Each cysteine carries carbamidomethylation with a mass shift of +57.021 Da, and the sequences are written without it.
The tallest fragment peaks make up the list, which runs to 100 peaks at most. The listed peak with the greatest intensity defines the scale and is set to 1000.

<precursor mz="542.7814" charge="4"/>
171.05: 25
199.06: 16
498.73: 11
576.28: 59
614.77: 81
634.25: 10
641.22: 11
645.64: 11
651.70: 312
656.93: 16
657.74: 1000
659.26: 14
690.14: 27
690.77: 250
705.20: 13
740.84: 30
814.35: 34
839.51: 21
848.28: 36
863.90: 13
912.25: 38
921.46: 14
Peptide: VVEDVFAKVEQEHPWVKE, 0.90
Molecular formula: C100H150N24O30
Theoretical neutral mass: 2167.0950 Da
Mass error: +0.7 ppm
Backbone bonds with an ion: 5 of 17
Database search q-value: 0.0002
Explained peaks: 171.05 [a(2)+] | 576.28 [y(14)+++] | 614.77 [y(15)+++ or b(11)-NH3++] | 651.70 [y(16)-H2O+++ or y(16)-NH3+++] | 657.74 [y(16)+++] | 690.77 [y(17)+++] | 740.84 [y(12)++] | 814.35 [y(13)++] | 912.25 [y(15)-H2O++]

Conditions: Source species: Schizosaccharomyces pombe OY26. The proteins were cleaved with Glu-C. Mass spectrometer: LTQ Orbitrap Elite. Fragmentation method: CID. Fragment tolerance: 0.5 m/z.